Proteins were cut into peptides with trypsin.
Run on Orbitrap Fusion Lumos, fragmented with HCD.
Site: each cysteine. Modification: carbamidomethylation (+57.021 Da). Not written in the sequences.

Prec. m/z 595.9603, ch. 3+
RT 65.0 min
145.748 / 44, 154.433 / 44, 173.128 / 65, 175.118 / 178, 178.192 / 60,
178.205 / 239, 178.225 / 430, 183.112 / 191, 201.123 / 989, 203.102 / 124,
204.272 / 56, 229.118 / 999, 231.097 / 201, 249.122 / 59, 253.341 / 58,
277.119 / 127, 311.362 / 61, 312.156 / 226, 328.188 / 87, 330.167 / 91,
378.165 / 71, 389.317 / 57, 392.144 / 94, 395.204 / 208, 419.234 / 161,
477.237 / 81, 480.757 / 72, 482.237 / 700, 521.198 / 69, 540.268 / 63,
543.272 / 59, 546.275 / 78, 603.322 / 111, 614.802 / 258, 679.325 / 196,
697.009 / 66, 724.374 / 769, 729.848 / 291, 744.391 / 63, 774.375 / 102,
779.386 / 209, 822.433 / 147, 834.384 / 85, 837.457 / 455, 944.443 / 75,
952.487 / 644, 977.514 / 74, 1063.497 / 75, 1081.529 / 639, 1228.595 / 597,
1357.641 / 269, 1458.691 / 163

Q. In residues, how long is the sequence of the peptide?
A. Peptide length = 14 residues.

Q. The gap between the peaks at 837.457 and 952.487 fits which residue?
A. Delta = 115.030; match: aspartate (D) (residue mass 115.027).

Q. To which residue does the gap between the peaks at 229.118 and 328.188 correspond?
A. The residue mass of valine (V) is 99.068, which matches the gap of 99.070.

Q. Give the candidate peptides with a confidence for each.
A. VEVTEFEDIK(gg)SGYR
Est. probability: 99%
Close rivals: -

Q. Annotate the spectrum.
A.
ion	m/z
y1+	175.118
y3+	395.204
y4+	482.237
y5+	724.374
y6+	837.457
y6++	419.234
y7+	952.487
y8+	1081.529
y9+	1228.595
y9++	614.802
y10+	1357.641
y10++	679.325
y11+	1458.691
y11++	729.848
y12++	779.386
b2+	229.118
b3+	328.188
b7+	834.384
b5-H2O+	540.268
a2+	201.123
int(TE-CO)	203.102
int(TE)	231.097
int(EF-CO)	249.122
int(EF)	277.119
int(EVT-H2O)	312.156
int(EVT)	330.167
int(TEF)	378.165
int(FED)	392.144
int(VTEF)	477.237

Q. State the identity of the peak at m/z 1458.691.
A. The annotation at m/z 1458.691 is y11+, which stands for the last 11 residues (TEFEDIKSGYR), charge 1+.

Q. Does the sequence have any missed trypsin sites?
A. The peptide contains none.